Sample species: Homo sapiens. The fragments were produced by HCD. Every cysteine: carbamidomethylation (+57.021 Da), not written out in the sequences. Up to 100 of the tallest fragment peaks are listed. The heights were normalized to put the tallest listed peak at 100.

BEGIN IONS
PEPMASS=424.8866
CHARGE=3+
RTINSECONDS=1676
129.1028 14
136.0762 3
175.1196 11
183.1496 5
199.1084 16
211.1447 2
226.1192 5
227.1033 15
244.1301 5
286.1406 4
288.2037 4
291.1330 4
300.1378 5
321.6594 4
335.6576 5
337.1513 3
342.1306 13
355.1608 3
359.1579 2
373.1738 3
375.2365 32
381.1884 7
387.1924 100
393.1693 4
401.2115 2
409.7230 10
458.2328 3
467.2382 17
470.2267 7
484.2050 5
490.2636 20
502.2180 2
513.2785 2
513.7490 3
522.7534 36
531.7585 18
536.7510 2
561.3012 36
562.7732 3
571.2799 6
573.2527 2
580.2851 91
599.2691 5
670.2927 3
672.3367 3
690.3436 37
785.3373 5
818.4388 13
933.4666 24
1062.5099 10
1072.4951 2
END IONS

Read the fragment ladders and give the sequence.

The 3+ precursor at m/z 424.8866 corresponds to a neutral mass of 1271.638 Da.

y ladder from the C-terminus, baseline water + proton = 19.018:
y1 175.1196: +156.1018 = R
y2 288.2037: +113.0841 = L/I
y3 375.2365: +87.0328 = S
y4 490.2636: +115.0271 = D
y5 561.3012: +71.0376 = A
y6 690.3436: +129.0424 = E
y7 818.4388: +128.0952 = K
y8 933.4666: +115.0278 = D
y9 1062.5099: +129.0433 = E
What remains between the final y ion and the whole peptide (MH+)? 210.14 = a gap (could be L/I + P, in either order)

Together the steps give [210.14]EDKEADSLR, with each open stretch written as its mass. L is written for L/I.

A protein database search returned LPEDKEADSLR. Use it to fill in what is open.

- LP: calculated 210.137, observed 210.14
Whole peptide: calculated 1271.636 Da, measured 1271.638.

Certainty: 99%
Peak labels: 175.1196 y1 | 183.1496 a2 | 199.1084 internal-PE-CO | 211.1447 b2 | 227.1033 internal-PE | 244.1301 internal-DK | 288.2037 y2 | 342.1306 internal-PED | 355.1608 internal-EDK-H2O | 373.1738 internal-EDK | 375.2365 y3 | 387.1924 y10+++ | 401.2115 y7-NH3++ | 409.7230 y7++ | 458.2328 y8-H2O++ | 467.2382 y8++ | 470.2267 internal-PEDK | 490.2636 y4 | 502.2180 internal-EDKE | 522.7534 y9-H2O++ | 531.7585 y9++ | 561.3012 y5 | 571.2799 y10-H2O++ | 580.2851 y10++ | 599.2691 internal-PEDKE | 672.3367 y6-H2O | 690.3436 y6 | 818.4388 y7 | 933.4666 y8 | 1062.5099 y9